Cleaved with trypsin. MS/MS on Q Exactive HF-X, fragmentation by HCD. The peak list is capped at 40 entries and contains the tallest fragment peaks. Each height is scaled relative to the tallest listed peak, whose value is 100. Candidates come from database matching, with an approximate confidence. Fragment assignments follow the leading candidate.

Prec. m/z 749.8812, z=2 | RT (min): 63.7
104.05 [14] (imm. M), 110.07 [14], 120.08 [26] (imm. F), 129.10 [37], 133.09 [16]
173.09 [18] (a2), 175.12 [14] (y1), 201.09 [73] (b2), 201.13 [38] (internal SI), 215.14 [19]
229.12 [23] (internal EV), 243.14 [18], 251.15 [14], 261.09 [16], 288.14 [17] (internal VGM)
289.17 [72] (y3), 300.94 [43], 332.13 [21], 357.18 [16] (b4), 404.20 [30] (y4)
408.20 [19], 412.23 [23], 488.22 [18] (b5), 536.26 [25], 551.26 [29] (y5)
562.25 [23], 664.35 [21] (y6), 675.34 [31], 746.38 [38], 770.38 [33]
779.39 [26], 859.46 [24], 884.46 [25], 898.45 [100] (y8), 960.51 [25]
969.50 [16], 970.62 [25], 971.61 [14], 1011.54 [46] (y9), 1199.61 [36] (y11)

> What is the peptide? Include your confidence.
AEVGMIFSIFN(+0.98)GGR
Estimated probability: 99%